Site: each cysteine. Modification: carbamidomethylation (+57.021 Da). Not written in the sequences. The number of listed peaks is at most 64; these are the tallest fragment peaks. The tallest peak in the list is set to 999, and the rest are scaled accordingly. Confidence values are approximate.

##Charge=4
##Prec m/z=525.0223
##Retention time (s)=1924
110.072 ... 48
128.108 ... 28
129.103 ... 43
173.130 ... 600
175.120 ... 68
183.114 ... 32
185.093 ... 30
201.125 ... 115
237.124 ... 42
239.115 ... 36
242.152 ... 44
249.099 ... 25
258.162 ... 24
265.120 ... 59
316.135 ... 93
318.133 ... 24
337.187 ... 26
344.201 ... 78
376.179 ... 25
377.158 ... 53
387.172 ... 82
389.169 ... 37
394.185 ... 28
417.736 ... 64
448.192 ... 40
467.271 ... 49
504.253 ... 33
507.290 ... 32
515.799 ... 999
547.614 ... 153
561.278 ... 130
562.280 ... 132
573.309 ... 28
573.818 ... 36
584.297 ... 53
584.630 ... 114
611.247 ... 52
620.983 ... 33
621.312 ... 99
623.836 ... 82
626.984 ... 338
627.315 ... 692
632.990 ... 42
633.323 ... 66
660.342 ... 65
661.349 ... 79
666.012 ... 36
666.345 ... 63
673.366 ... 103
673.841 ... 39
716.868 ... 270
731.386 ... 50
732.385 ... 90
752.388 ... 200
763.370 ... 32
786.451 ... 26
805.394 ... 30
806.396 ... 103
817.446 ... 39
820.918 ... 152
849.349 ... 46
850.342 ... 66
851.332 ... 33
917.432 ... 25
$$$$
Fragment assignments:
| m/z | ion |
|---|---|
| 110.072 | imm H |
| 173.130 | a2 |
| 175.120 | y1 |
| 183.114 | b2-H2O |
| 201.125 | b2 |
| 344.201 | y9+++ |
| 394.185 | int QQH |
| 417.736 | y7++ |
| 467.271 | y8++ |
| 507.290 | y9-NH3++ |
| 515.799 | y9++ |
| 547.614 | y15+++ |
| 573.309 | y10++ |
| 623.836 | y11++ |
| 632.990 | y17+++ |
| 633.323 | y17+++ iso1 |
| 666.012 | y18+++ |
| 666.345 | y18+++ iso1 |
| 716.868 | y13++ |
| 752.388 | y14++ |
| 817.446 | y7-NH3 |
| 820.918 | y15++ |
Assignment: TVQQHAGETDPVTTMRAVR (99%)
PTMs: none
Error: +8.0 ppm
Backbone bonds with an ion: 11 of 18
Protein: Hydroxyacylglutathione hydrolase, mitochondrial (HAGH, Q16775)
Location: 279-297
Organism: Homo sapiens

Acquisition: Sample species: Homo sapiens. Peptides were generated by digestion with trypsin. MS2 fragmentation method: HCD.